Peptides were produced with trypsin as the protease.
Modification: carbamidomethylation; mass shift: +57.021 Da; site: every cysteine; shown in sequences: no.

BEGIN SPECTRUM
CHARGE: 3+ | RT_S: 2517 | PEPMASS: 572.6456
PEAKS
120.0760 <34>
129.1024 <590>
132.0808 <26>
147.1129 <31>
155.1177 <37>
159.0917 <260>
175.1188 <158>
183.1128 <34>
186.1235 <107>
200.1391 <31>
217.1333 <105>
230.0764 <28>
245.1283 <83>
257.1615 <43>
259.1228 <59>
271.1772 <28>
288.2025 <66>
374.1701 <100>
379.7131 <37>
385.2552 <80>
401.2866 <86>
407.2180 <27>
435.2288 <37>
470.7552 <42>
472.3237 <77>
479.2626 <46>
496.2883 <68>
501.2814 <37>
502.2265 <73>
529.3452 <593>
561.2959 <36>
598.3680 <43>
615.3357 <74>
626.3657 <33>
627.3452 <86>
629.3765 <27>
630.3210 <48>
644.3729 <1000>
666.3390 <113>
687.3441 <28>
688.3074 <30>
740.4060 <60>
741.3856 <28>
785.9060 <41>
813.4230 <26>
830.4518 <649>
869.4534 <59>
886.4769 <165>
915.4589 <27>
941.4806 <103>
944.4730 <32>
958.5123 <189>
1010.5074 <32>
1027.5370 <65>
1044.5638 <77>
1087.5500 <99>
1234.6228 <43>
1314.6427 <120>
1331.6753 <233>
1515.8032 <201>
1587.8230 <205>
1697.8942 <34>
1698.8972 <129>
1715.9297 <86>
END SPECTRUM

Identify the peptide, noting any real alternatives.
KAGKPFEQWN(+0.98)GALLR
Match confidence: 99%

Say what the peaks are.
159.0917 W immonium
175.1188 y1+
183.1128 b2-NH3+
186.1235 internal GK
200.1391 b2+
217.1333 internal PF-CO
245.1283 internal PF
257.1615 b3+
271.1772 y2-NH3+
288.2025 y2+
374.1701 internal PFE
379.7131 b7++
385.2552 b4+
401.2866 y3+
407.2180 y7-NH3++
435.2288 b8-NH3++
472.3237 y4+
502.2265 internal PFEQ
529.3452 y5+
627.3452 y6-NH3+
629.3765 b6+
644.3729 y6+
666.3390 y11++
688.3074 internal PFEQW
740.4060 b7-H2O+
741.3856 b7-NH3+
785.9060 y14-NH3++
813.4230 y7-NH3+
830.4518 y7+
869.4534 b8-NH3+
886.4769 b8+
941.4806 y8-NH3+
958.5123 y8+
1087.5500 y9+
1234.6228 y10+
1314.6427 y11-NH3+
1331.6753 y11+
1587.8230 y14+
1715.9297 precursor+

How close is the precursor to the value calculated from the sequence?
The deviation from the calculated m/z of 572.6458 is -0.3 ppm.

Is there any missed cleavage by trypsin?
1 found, after K1.

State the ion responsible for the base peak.
The ion y6+ accounts for m/z 644.3729: the last 6 residues (NGALLR), charge 1+.